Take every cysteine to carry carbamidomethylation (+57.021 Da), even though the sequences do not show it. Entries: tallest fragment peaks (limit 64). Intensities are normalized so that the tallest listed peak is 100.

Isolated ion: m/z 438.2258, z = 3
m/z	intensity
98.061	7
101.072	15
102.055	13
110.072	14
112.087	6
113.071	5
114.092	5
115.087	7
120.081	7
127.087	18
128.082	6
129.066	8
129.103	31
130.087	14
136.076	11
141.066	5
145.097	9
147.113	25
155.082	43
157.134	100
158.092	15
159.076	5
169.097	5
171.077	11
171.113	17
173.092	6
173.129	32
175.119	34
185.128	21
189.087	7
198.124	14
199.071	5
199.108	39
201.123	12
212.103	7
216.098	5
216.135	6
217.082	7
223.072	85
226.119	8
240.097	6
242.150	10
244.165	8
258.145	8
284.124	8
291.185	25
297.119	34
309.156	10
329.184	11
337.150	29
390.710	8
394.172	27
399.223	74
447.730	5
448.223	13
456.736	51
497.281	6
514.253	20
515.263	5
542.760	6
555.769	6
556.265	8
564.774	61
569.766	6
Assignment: AITDN(deam)SEHRIR (0.99)
Elemental formula: C53H89N19O20; Calculated mass: 1311.6531 Da; Precursor error: +1.9 ppm; Explained intensity: 44%; Protein's organism: Caenorhabditis elegans; Stretches of unproven order: A1-I2, S6-E7, H8-I10
Labelled peaks:
ion	m/z
y1	175.119
y4^2+	291.185
y6^2+	399.223
y7^2+	456.736
y8^2+	514.253
y9^2+	564.774
b2	185.128
y1-17	158.092
y6-17^2+	390.710
y7-18^2+	447.730
y7-17^2+	448.223
y9-18^2+	555.769
y9-17^2+	556.265
a2	157.134
int TD-28	189.087
int TD-18	199.071
int TD	217.082
immonium E	102.055
immonium H	110.072
immonium R-17	112.087

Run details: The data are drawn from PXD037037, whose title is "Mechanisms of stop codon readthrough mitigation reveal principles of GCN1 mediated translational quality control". The study covers Caenorhabditis elegans and Homo sapiens. Enzymatic digestion was performed using trypsin. Recorded with HCD fragmentation (instrument: Q Exactive HF).